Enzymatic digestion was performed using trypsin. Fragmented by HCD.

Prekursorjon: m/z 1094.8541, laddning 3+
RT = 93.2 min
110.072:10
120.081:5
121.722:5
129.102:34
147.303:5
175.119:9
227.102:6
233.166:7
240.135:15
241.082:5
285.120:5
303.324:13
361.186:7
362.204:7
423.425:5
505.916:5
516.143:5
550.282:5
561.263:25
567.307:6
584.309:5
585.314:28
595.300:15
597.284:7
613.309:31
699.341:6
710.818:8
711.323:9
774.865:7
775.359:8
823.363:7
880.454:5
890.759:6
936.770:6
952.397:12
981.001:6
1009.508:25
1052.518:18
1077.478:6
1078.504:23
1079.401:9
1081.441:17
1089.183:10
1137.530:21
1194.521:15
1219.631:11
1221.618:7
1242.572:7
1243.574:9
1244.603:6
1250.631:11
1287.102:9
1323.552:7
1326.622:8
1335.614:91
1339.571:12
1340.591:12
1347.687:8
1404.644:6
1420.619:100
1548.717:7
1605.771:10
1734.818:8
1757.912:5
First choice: LFNTHPGLEPIQEEEKPEIEEFDAEGER [99%]
Modifications: none; Molecular formula: C144H216N36O52; Cleavages seen: 17 of 27; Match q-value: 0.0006; Precursor neutral mass: 3281.540 Da; Termini: one end was not made by the enzyme; Residues the ladder does not order: L1-H5, G7-L8, P10-I11, F22-D23, A24-E25, G26-E27
Assigned peaks:
imm H 110.072
imm F 120.081
y1 175.119
EP internal 227.102
a2 233.166
y3 361.186
y5 561.263
a5 585.314
b5-H2O 595.300
PIQEE internal 597.284
b5 613.309
y12++ 710.818
y12++ M+1 711.323
y13++ 774.865
y7 823.363
b8 880.454
y8 952.397
b9 1009.508
y9 1081.441
prec-NH3+++ 1089.183
y19++ 1137.530
y10 1194.521
b11 1219.631
b21-H2O++ 1221.618
y22++ 1287.102
y11 1323.552
y23-H2O++ 1326.622
y23++ 1335.614
b12 1347.687
y12 1420.619
y13 1548.717
b14 1605.771
b15 1734.818